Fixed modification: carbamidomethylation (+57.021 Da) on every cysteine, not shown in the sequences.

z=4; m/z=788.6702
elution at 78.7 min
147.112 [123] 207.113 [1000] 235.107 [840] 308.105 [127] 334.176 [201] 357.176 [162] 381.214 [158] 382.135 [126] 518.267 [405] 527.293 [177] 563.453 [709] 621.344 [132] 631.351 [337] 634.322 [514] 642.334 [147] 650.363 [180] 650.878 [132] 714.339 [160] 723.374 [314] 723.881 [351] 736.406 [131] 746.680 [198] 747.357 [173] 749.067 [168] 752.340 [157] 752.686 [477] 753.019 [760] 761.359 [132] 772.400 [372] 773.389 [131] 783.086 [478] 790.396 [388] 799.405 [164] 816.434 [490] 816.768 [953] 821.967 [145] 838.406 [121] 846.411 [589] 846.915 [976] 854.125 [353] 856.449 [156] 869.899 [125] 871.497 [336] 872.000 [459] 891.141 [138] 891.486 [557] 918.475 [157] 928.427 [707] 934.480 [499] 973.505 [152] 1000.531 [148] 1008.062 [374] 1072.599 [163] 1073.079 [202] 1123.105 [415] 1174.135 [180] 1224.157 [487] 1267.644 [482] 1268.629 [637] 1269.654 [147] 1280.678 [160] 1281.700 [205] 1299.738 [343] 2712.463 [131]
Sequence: SFVEQLTTTECIVQSKPVERPLVQYAK isolated at M+1 (prob. 0.90)
Elemental formula: C140H228N36O44S
Monoisotopic mass: 3149.6431 Da
Explained intensity: 36%
Bond coverage: 12 of 26
Source protein: Protein phosphatase Slingshot homolog 2 (SSH2, Q76I76)
Residues: 1322-1348
Organism: Homo sapiens
Precursor neutral mass: 3150.652 Da (M+1 peak)
Matched peaks: 147.112 y1 | 381.214 y3 | 1299.738 y11 | 650.363 y11++ | 821.967 y14++ | 871.497 y15++ | 1008.062 y17++ | 1072.599 y18++ | 1123.105 y19++ | 749.067 y19+++ | 1224.157 y21++ | 816.434 y21+++ | 1280.678 y22++ | 854.125 y22+++ | 235.107 b2 | 334.176 b3 | 207.113 a2 | 357.176 int. VEQ | 816.768 y21+++ iso1 | 872.000 y15++ iso1

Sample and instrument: The analysed material came from Homo sapiens. Sample conditions: strain: NB4; material: cells; medium: RPMI-1640; method: label-free nanoLC-MS/MS, Q Exactive, Top10 HCD. The protein sample was treated with trypsin for digestion. Fragmentation by HCD.